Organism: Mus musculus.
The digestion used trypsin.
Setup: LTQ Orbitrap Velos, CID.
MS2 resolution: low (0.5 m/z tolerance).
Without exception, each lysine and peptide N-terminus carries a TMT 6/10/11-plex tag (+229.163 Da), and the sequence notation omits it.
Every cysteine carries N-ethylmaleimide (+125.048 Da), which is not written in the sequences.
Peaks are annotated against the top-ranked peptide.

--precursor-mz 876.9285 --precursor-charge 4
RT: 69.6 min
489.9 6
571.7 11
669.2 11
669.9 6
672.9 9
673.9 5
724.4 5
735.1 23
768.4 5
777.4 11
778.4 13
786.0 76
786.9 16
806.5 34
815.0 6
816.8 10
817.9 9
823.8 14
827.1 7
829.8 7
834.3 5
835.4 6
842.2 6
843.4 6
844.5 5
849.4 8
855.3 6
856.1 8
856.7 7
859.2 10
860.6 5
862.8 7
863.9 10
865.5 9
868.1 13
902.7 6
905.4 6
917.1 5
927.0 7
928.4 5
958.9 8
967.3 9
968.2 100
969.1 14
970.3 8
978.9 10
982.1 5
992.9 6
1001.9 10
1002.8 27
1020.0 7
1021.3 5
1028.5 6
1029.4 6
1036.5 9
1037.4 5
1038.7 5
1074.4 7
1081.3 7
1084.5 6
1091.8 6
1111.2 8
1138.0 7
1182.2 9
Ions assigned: 905.4 -> y6, 1036.5 -> y7 +M, 672.9 -> y10++ +NGH, 786.0 -> y12++ +PE, 1084.5 -> y17++, 849.4 -> b3 +YKV, 571.7 -> b5++ +EY, 735.1 -> b8++ +PVM, 816.8 -> b9++ +Y, 968.2 -> b12++ +STD, 823.8 -> b17+++, 1037.4 -> y7 13C
Top candidate: YKVEYPVMYSTDPENGHMFNCIQR (confidence 0.99)
Modified residues: only the fixed ones; Chemical formula: C151[13C]8H236N36[15N]2O45S3; Precursor error: +3.7 ppm; Intensity explained: 39%; Bonds covered: 9 of 23; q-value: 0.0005; Species: Mus musculus; Neutral mass: 3503.685 Da